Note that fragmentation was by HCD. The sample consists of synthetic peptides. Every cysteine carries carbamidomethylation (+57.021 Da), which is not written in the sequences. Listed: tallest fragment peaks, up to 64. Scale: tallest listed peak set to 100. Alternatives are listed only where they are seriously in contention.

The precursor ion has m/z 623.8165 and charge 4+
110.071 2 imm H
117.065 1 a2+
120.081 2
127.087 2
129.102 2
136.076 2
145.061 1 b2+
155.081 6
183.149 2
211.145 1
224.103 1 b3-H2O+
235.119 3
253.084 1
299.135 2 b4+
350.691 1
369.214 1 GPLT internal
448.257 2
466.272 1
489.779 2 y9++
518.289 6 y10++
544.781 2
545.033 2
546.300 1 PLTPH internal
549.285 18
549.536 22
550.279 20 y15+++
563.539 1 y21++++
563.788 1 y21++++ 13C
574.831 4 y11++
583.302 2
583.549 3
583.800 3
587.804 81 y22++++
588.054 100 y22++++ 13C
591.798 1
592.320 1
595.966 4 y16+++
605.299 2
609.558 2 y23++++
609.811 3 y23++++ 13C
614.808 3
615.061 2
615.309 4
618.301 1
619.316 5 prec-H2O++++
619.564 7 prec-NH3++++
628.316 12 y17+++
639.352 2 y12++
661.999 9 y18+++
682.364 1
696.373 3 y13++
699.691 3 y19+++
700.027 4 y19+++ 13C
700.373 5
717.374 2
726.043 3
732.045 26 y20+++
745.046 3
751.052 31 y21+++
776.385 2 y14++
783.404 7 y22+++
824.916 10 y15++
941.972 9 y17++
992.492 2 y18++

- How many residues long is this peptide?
  Residue count: 24.

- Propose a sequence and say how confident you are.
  {"GSPGPLTPHPCNELGPPASPRTPR": 0.99}